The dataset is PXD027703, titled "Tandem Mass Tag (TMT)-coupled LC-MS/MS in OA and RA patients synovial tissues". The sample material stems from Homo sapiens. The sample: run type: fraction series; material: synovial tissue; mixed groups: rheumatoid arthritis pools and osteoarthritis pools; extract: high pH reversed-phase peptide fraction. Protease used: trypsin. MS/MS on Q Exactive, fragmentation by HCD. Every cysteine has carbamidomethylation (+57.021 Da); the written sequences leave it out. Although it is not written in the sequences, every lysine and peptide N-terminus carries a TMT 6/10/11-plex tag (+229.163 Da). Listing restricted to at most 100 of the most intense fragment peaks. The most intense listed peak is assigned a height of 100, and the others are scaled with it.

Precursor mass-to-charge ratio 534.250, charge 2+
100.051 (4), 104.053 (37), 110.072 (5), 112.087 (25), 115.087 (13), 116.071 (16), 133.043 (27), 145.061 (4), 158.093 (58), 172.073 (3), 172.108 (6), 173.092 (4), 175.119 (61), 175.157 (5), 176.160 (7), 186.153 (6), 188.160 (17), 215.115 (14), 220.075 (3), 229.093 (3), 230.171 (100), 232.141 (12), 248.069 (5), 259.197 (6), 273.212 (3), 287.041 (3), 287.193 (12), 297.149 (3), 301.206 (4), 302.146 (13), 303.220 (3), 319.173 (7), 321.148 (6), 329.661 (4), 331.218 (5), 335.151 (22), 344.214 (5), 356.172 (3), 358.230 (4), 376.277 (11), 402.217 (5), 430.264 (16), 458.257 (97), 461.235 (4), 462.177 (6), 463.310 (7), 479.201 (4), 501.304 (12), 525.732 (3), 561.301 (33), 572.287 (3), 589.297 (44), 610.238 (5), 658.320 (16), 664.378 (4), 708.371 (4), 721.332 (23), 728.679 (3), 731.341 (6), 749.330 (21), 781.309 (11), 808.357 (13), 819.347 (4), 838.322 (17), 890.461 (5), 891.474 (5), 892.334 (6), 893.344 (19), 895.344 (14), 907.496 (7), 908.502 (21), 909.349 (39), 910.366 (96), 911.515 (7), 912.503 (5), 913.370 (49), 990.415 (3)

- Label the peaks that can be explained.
  175.12 [y1]; 232.14 [y2]; 319.17 [y3]; 479.20 [y4]; 610.24 [y5]; 781.31 [y7]; 287.19 [b1]; 344.21 [b2]; 458.26 [b3]; 589.30 [b4]; 749.33 [b5]; 158.09 [y1-NH3]; 215.12 [y2-NH3]; 302.15 [y3-NH3]; 462.18 [y4-NH3]; 259.20 [a1]; 430.26 [a3]; 561.30 [a4]; 721.33 [a5]; 525.73 [parent-NH3 2+]; 104.05 [imm. M]; 112.09 [imm. R-NH3]; 133.04 [imm. C(cam)]; 230.17 [cleaved tag]

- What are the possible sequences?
  1. GGNMCSGR, 0.99